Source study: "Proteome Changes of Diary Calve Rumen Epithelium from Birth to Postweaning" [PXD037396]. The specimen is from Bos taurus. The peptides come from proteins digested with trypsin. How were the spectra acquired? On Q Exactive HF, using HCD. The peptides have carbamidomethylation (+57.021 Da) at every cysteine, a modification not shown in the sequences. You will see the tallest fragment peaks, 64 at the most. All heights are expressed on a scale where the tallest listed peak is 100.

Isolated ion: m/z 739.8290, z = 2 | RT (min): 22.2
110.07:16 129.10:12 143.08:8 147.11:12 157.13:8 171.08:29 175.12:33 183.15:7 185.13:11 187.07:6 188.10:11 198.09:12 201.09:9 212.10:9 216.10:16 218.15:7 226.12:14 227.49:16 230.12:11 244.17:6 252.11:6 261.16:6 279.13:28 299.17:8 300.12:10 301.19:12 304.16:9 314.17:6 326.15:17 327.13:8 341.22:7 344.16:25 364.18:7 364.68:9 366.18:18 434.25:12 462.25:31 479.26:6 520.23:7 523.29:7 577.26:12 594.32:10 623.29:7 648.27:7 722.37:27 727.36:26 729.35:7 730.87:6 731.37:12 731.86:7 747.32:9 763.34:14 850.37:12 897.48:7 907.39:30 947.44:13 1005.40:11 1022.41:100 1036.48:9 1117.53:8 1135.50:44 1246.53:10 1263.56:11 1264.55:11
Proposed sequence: NTQIN[Deamidated]GSWGSEER
Estimated confidence: 99%
Not ruled out: none close
Modifications: deamidation on N5 | Monoisotopic mass: 1477.6433 Da | Share of listed intensity explained: 44% | Bonds covered: 10 of 12 | Protein match: Galectin-9 (LGALS9, Q3MHZ8) | Location: 280-292 | Organism: Bos taurus | Precursor neutral mass: 1477.643 Da | Order not shown by the fragments: N1-T2, S10-E11
Explained peaks:
110.07 16 unassigned
129.10 12 unassigned
143.08 8 unassigned
147.11 12 unassigned
157.13 8 unassigned
171.08 29 unassigned
175.12 33 y1
183.15 7 unassigned
185.13 11 unassigned
187.07 6 unassigned
188.10 11 a2
198.09 12 b2-H2O
201.09 9 unassigned
212.10 9 unassigned
216.10 16 b2
218.15 7 unassigned
226.12 14 unassigned
227.49 16 unassigned
230.12 11 unassigned
244.17 6 unassigned
252.11 6 unassigned
261.16 6 unassigned
279.13 28 unassigned
299.17 8 unassigned
300.12 10 unassigned
301.19 12 unassigned
304.16 9 y2
314.17 6 unassigned
326.15 17 b3-H2O
327.13 8 b3-NH3
341.22 7 unassigned
344.16 25 b3
364.18 7 unassigned
364.68 9 unassigned
366.18 18 unassigned
434.25 12 unassigned
462.25 31 unassigned
479.26 6 unassigned
520.23 7 y4
523.29 7 unassigned
577.26 12 y5
594.32 10 unassigned
623.29 7 y11-H2O 2+
648.27 7 unassigned
722.37 27 unassigned
727.36 26 unassigned
729.35 7 unassigned
730.87 6 unassigned
731.37 12 unassigned
731.86 7 unassigned
747.32 9 unassigned
763.34 14 y6
850.37 12 y7
897.48 7 unassigned
907.39 30 y8
947.44 13 unassigned
1005.40 11 y9-NH3
1022.41 100 y9
1036.48 9 unassigned
1117.53 8 unassigned
1135.50 44 y10
1246.53 10 y11-NH3
1263.56 11 y11
1264.55 11 y11 13C